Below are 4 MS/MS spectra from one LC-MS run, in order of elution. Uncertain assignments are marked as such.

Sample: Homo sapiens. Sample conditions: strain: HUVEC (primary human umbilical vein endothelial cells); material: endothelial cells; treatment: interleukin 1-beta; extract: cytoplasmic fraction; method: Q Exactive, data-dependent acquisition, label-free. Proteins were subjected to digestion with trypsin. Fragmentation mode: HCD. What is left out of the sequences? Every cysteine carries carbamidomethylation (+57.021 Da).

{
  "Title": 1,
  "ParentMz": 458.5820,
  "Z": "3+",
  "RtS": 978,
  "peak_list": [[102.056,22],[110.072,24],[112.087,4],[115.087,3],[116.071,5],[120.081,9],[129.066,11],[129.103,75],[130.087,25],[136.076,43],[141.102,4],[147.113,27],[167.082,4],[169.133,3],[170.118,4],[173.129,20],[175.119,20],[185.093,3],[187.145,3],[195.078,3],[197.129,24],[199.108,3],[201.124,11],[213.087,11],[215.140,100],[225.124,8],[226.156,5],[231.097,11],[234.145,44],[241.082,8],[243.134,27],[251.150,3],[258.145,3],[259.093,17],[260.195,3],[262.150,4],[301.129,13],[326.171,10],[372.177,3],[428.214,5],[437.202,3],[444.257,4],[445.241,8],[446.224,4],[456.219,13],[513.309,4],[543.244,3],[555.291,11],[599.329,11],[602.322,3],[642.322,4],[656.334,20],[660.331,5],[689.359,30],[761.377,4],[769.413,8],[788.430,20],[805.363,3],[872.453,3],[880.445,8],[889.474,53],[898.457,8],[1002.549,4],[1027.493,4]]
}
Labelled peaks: y1 147.113 | y2 234.145 | y4 446.224 | y5 602.322 | y6 689.359 | y7 788.430 | y8 889.474 | y8²⁺ 445.241 | y9 1002.549 | b2 243.134 | b3 372.177 | y1-H2O 129.103 | y1-NH3 130.087 | y4-H2O 428.214 | y8-NH3 872.453 | b2-H2O 225.124 | a2 215.140 | internal TV-CO 173.129 | internal PD-CO 185.093 | internal TV 201.124 | internal PD 213.087 | internal EE-CO 231.097 | internal EE-H2O 241.082 | internal EE 259.093 | internal TVSR 444.257 | internal SRPD 456.219 | imm. E 102.056 | imm. R-NH3 112.087
Sequences that fit:
1. LEEITVSRPDSK [very strong]
Mods: none | Precursor mass error: +3.2 ppm | Intensity explained: 65%

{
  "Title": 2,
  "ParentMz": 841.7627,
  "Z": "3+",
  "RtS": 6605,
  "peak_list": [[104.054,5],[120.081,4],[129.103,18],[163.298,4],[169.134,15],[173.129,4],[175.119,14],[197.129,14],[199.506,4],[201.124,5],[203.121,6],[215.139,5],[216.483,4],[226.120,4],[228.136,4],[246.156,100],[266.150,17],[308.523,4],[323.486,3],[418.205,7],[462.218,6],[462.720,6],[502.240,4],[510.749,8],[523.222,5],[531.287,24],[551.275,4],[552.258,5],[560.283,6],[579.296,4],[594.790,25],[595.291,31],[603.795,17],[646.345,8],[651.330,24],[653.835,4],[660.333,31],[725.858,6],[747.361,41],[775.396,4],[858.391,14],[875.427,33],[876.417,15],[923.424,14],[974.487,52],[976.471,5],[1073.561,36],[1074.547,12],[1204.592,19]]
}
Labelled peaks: y1 175.119 | y2 246.156 | y4 418.205 | y5 531.287 | y5²⁺ 266.150 | y6 660.333 | y7 747.361 | y8 875.427 | y9 974.487 | y10 1073.561 | y11 1204.592 | b5 552.258 | b6 651.330 | b9 923.424 | b9²⁺ 462.218 | b10²⁺ 510.749 | b11²⁺ 560.283 | b12²⁺ 603.795 | b14²⁺ 725.858 | b15²⁺ 775.396 | y8-NH3 858.391 | b2-H2O 226.120 | b10-NH3²⁺ 502.240 | b11-H2O²⁺ 551.275 | b12-H2O²⁺ 594.790 | b12-NH3²⁺ 595.291 | internal PV-CO 169.134 | internal SI-CO 173.129 | internal PV 197.129 | internal SI 201.124 | internal VQ 228.136 | imm. M 104.054 | b9²⁺ M+1 462.720
Sequences that fit:
1. KN[Deamidated]GNHVANSPVSIMVVQSEIGDAR [moderate]
2. KNGN[Deamidated]HVANSPVSIMVVQSEIGDAR [very weak]

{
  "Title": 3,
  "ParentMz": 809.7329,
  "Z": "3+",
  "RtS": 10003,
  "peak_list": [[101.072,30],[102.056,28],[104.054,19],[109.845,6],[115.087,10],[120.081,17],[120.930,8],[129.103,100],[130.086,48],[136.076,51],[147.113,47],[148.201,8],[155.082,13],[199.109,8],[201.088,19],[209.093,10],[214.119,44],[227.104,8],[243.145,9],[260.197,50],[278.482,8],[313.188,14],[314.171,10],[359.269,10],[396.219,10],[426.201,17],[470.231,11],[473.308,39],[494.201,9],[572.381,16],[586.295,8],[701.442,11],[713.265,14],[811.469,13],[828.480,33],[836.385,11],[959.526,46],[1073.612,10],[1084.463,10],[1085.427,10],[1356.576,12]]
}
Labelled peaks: y1 147.113 | y2 260.197 | y3 359.269 | y4 473.308 | y5 572.381 | y7 828.480 | y8 959.526 | b2 243.145 | b11 1084.463 | y1-H2O 129.103 | y1-NH3 130.086 | y7-NH3 811.469 | internal GVG 214.119 | internal VNV 313.188 | internal AEL 314.171 | internal PGVGN[Deamidated] 426.201 | imm. Q 101.072 | imm. E 102.056 | imm. M 104.054
Sequences that fit:
1. KNPGVGN[Deamidated]GDDEAAELMQQVNVLK [strong]
2. KN[Deamidated]PGVGNGDDEAAELMQQVNVLK [very weak]
Mods: deamidation on N7 | Precursor mass error: +0.9 ppm | Intensity explained: 68%

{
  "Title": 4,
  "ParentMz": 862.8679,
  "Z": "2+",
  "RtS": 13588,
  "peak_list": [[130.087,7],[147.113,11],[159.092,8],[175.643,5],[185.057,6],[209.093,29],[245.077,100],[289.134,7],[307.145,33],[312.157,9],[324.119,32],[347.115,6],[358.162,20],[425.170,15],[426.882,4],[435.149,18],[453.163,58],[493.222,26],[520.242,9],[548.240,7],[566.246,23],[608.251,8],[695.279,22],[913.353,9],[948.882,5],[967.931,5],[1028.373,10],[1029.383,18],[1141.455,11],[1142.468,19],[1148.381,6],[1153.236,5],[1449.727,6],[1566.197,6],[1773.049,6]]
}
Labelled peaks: y1 147.113 | y2 307.145 | y3 493.222 | y4 608.251 | y5 695.279 | y7 913.353 | y8 1028.373 | y9 1141.455 | y1-NH3 130.087 | y2-H2O 289.134 | b2-NH3 209.093 | b3-NH3 324.119 | b4-NH3 453.163 | b5-NH3 566.246 | internal DE 245.077 | internal WC 347.115 | internal DEL 358.162 | imm. W 159.092 | y8 M+1 1029.383 | y9 M+1 1142.468
Sequences that fit:
1. QPDELLDSMSDWCK isolated at M+1 [weak]
2. Q[Deamidated]PDELLDSMSDWCK [very weak]